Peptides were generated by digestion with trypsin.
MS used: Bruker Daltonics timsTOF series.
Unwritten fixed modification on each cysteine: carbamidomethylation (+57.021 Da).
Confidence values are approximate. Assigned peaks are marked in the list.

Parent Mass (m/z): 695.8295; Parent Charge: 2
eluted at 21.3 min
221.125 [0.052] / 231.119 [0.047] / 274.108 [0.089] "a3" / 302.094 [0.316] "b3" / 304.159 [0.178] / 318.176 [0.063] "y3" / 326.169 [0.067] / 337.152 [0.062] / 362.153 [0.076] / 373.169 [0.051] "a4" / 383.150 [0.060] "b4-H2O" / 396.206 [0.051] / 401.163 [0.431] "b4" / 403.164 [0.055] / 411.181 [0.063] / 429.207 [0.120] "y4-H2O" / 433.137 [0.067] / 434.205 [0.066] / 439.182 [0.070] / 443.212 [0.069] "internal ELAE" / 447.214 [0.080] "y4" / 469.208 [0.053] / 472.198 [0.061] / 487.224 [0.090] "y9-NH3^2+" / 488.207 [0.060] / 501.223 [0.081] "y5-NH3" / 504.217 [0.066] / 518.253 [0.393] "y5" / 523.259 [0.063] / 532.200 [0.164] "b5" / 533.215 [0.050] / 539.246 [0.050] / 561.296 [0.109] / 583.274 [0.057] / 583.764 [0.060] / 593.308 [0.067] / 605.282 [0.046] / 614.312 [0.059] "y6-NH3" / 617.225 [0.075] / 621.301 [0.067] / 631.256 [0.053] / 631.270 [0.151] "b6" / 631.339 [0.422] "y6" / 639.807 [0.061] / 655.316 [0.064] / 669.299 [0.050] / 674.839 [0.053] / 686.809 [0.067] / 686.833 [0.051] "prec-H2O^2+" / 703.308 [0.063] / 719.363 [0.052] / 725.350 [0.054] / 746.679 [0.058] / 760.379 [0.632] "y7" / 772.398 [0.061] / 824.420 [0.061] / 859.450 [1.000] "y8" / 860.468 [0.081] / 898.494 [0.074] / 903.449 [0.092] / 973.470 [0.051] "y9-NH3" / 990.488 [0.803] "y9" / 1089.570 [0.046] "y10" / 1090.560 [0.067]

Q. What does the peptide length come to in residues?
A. 13 residues in total.

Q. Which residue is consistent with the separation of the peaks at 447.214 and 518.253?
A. Taking the difference yields 71.039, in agreement with alanine (A), residue mass 71.037.

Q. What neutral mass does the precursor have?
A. It is 1389.644 Da, since (m/z − 1.00728) × 2 gives that value.

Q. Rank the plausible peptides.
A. GDEVMVELAENGK
Certainty: near certain, 99%